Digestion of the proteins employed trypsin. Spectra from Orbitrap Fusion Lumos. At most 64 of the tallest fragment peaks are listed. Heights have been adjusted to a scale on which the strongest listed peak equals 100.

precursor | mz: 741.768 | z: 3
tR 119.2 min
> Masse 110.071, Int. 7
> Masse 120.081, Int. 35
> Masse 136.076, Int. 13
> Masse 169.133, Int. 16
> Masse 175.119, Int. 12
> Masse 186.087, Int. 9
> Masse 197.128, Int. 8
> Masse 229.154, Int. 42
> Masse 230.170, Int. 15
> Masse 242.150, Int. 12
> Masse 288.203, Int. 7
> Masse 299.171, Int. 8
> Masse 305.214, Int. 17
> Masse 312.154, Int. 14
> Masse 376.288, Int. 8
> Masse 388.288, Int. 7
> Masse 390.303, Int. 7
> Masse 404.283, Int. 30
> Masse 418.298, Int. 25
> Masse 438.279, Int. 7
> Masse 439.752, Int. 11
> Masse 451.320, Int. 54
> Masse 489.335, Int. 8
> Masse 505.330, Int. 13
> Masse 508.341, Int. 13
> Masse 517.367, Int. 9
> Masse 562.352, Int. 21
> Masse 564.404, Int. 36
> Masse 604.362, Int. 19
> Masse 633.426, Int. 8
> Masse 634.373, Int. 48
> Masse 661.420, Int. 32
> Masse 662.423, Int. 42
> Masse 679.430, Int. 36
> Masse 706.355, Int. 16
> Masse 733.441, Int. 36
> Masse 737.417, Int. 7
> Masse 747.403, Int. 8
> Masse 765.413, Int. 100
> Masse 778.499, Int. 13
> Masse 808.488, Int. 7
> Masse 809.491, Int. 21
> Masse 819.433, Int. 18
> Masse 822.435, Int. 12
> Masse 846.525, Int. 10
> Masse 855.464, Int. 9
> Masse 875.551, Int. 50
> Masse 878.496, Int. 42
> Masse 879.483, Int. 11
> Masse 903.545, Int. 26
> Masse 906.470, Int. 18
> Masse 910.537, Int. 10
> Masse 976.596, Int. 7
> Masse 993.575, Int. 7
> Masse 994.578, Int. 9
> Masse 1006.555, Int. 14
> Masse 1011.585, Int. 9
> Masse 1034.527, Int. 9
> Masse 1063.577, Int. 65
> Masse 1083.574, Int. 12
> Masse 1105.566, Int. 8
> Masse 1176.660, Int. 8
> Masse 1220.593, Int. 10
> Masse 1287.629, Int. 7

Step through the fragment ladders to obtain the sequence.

Precursor at m/z 741.768 and 3+, hence neutral mass 2222.282 Da.

Reading the y ions from the C-terminus, with water plus a proton (19.018) as the start:
y1 451.320: +432.302 = K(+304.21)
y2 564.404: +113.084 = L/I
y3 679.430: +115.026 = D
y4 778.499: +99.069 = V
y5 875.551: +97.052 = P
y6 976.596: +101.045 = T
MH+ - last y ion: 1246.69 = unidentified residues

Reading the b ions from the N-terminus, with a proton (1.007) as the start:
b1 418.298: +417.291 = L/I with the terminal +304.21
b2 505.330: +87.032 = S
b3 634.373: +129.043 = E
b4 765.413: +131.040 = M
b5 878.496: +113.083 = L/I
b6 1006.555: +128.059 = Q
b7 1063.577: +57.022 = G
b8 1176.660: +113.083 = L/I

Across the two ladders, b 1176.660 to the complement of y 976.596: 71.04 = A

[TMTpro]-ISEMIQGLATPVDLK[TMTpro] is the matched peptide, and its calculated mass is 2222.284 Da. Caveat: nothing in these steps tells L from I.

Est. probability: 99%
Explained peaks:
| m/z | ion |
|---|---|
| 451.320 | y(1) |
| 564.404 | y(2) |
| 679.430 | y(3) |
| 778.499 | y(4) |
| 875.551 | y(5) |
| 438.279 | y(5)^2+ |
| 976.596 | y(6) |
| 418.298 | b(1) |
| 505.330 | b(2) |
| 634.373 | b(3) |
| 765.413 | b(4) |
| 878.496 | b(5) |
| 1006.555 | b(6) |
| 1063.577 | b(7) |
| 1176.660 | b(8) |
| 661.420 | y(3)-H2O |
| 747.403 | b(4)-H2O |
| 390.303 | a(1) |
| 737.417 | a(4) |
| 169.133 | internal PV-CO |
| 186.087 | internal QG |
| 197.128 | internal PV |
| 242.150 | internal IQ |
| 299.171 | internal IQG |
| 312.154 | internal PVD |
| 305.214 | cleaved tag |